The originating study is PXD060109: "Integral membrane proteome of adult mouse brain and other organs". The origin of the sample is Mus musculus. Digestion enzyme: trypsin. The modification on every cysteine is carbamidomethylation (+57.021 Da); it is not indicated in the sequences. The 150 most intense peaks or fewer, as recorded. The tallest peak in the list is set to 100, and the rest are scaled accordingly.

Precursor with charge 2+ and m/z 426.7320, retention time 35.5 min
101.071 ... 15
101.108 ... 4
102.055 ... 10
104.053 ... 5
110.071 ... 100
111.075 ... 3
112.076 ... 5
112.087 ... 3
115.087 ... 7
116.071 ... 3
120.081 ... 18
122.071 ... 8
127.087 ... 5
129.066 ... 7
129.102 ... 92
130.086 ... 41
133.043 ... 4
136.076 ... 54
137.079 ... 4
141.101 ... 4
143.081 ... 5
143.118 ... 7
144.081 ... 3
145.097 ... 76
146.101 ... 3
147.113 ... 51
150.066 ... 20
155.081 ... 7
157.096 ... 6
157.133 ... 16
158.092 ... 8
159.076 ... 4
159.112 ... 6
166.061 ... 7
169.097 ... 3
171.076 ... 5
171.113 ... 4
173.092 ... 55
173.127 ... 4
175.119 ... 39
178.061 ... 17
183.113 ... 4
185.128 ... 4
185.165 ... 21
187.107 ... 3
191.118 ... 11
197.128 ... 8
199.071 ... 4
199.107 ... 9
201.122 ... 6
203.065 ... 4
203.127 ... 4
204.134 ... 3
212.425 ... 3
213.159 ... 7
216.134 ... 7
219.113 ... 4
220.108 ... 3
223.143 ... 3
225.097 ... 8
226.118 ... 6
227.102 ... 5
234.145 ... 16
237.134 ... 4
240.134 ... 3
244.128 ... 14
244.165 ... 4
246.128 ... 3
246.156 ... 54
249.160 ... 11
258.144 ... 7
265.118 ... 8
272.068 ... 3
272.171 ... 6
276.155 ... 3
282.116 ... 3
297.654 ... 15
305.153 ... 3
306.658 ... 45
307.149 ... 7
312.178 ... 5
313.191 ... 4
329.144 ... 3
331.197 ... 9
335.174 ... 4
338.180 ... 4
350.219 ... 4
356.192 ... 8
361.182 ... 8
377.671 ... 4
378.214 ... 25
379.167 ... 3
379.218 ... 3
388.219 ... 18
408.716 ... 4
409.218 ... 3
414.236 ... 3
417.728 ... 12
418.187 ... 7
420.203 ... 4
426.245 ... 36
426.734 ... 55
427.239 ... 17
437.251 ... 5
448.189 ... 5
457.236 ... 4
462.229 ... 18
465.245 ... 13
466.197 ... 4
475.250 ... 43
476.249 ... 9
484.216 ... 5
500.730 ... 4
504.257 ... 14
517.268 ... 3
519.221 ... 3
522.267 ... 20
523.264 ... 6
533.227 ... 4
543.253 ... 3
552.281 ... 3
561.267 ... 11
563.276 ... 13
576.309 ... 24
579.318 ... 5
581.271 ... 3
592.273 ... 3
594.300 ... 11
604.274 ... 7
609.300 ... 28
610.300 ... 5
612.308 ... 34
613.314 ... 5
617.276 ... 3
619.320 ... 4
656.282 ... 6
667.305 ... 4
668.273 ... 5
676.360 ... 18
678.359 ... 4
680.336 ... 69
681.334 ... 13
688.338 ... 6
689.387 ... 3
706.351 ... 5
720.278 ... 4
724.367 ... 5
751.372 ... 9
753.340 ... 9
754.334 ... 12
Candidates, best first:
  [Formyl]-LVHSGPSK (strong)
Modifications: formylation on the N-terminus; Theoretical neutral mass: 851.4501 Da; Precursor mass error: -0.8 ppm; Organism: Mus musculus; Order not fixed by the main ion series: none
Interpreted peaks:
110.071  imm. H
129.102  y1-H2O
426.734  prec^2
147.113  y1
306.658  y6^2
475.250  y5
130.086  y1-NH3
612.308  y6
378.214  b3
522.267  b5
388.219  y4
427.239  prec^2+i
234.145  y2
297.654  y6-H2O^2
504.257  b5-H2O
465.245  b4
417.728  prec-H2O^2
594.300  y6-H2O
331.197  y3
476.249  y5+i
356.192  y7^2
216.134  y2-H2O
213.159  a2
688.338  b7-H2O
706.351  b7
437.251  a4
613.314  y6+i
678.359  a7
619.320  b6
350.219  a3
457.236  y5-H2O
101.108  imm. K
223.143  b2-H2O
379.218  b3+i
111.075  imm. H+i
329.144  int SGPS